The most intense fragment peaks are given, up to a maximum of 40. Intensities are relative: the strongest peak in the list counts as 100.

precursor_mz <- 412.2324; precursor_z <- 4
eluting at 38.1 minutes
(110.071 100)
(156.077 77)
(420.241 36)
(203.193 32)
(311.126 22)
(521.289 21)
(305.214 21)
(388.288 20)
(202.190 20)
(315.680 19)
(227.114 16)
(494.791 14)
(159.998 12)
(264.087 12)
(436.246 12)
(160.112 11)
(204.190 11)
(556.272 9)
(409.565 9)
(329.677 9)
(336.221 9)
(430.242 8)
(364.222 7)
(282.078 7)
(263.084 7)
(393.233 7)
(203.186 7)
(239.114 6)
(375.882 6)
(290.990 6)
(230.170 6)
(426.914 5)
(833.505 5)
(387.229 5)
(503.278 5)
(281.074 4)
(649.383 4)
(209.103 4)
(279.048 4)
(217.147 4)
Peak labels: 110.071 (immonium H); 156.077 (y1); 209.103 (y2-H2O); 227.114 (y2); 239.114 (int. TH); 305.214 (cleaved tag); 329.677 (b3²⁺); 364.222 (b4³⁺); 375.882 (y7³⁺); 393.233 (b5³⁺); 409.565 (y8³⁺); 420.241 (b1); 436.246 (b6³⁺); 494.791 (y6²⁺); 503.278 (b2-H2O); 521.289 (b2); 556.272 (y5); 649.383 (int. K(tmtpro)SE)
First choice: (tmtpro)-DTHK(tmtpro)SEIAH - 0.99
Modifications: a TMTpro tag on the N-terminus and a TMTpro tag on K4 | Molecular formula: C59[13C]14H118N16[15N]4O22 | Calculated monoisotopic mass: 1644.9081 Da | Precursor error: -4.6 ppm | Explained intensity: 61% | Backbone bonds with an ion: 8 of 8 | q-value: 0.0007 | Protein match: Albumin (ALB, P02769) | Residues: 25-33 | Taxon: Bos taurus | Observed mass: 1644.900 Da | Specificity: one end was not made by the enzyme

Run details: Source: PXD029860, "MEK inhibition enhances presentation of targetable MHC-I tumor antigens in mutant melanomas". The sample was sourced from Homo sapiens. Experimental condition: strain: IPC-298; material: melanoma cells. Digestion of the proteins employed trypsin. Run on Orbitrap Exploris 480, fragmented with HCD.